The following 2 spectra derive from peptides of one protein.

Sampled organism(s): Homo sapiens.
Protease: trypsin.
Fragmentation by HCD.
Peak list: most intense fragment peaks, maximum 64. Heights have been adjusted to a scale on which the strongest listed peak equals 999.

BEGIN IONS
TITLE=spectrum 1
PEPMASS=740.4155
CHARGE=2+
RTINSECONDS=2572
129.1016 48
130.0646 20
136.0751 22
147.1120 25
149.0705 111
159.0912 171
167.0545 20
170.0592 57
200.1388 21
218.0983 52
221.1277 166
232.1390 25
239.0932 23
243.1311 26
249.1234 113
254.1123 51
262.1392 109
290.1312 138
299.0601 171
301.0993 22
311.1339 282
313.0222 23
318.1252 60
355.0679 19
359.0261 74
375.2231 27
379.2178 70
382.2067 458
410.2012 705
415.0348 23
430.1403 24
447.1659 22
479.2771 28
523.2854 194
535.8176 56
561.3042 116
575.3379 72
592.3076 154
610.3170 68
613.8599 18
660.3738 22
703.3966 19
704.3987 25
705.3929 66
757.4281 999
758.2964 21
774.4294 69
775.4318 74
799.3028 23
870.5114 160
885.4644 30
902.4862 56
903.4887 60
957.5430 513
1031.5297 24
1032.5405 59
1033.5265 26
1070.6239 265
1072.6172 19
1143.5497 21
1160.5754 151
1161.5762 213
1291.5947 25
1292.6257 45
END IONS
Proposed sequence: (pyro)-QAAGVISLPVGGSKGR
How sure: near certain
Other possibilities: nothing close
Assignments:
| m/z | ion |
|---|---|
| 232.1390 | y2 |
| 254.1123 | b3 |
| 311.1339 | b4 |
| 379.2178 | y8^2+ |
| 382.2067 | a5 |
| 410.2012 | b5 |
| 479.2771 | y10^2+ |
| 523.2854 | b6 |
| 535.8176 | y11^2+ |
| 561.3042 | y6 |
| 592.3076 | b7-H2O |
| 610.3170 | b7 |
| 613.8599 | y13^2+ |
| 660.3738 | y7 |
| 705.3929 | b8-H2O |
| 757.4281 | y8 |
| 870.5114 | y9 |
| 902.4862 | b10-NH3 |
| 903.4887 | b10-NH3 isotope |
| 957.5430 | y10 |
| 1070.6239 | y11 |

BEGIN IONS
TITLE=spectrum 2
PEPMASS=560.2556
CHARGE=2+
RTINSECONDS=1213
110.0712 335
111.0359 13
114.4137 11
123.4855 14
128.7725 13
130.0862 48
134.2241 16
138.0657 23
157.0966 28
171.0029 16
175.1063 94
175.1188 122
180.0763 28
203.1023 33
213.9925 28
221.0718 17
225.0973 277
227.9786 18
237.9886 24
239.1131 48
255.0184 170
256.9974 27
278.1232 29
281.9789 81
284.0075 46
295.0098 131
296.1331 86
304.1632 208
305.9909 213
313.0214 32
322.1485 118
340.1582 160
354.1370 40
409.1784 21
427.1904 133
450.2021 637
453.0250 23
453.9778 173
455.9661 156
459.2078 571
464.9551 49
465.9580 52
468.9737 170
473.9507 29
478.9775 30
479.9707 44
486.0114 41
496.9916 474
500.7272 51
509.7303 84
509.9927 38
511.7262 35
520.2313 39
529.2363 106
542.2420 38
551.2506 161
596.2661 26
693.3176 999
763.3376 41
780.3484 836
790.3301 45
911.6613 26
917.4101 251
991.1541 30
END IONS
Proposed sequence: TTHSPYEER
How sure: near certain
Other possibilities: nothing close
Assignments:
| m/z | ion |
|---|---|
| 110.0712 | imm(H) |
| 175.1063 | a2 |
| 175.1188 | y1 |
| 203.1023 | b2 |
| 225.0973 | HS internal |
| 239.1131 | TH internal |
| 304.1632 | y2 |
| 322.1485 | b3-H2O |
| 340.1582 | b3 |
| 409.1784 | b4-H2O |
| 427.1904 | b4 |
| 450.2021 | y7-H2O^2+ |
| 459.2078 | y7^2+ |
| 500.7272 | y8-H2O^2+ |
| 509.7303 | y8^2+ |
| 551.2506 | precursor-H2O^2+ |
| 596.2661 | y4 |
| 693.3176 | y5 |
| 780.3484 | y6 |
| 917.4101 | y7 |

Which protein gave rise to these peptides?
Putative RNA-binding protein 15B (RBM15B, Q8NDT2).

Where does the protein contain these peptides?
TTHSPYEER (606-614), QAAGVISLPVGGSKGR (832-847).

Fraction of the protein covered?
25 of 890 amino acid residues (3%).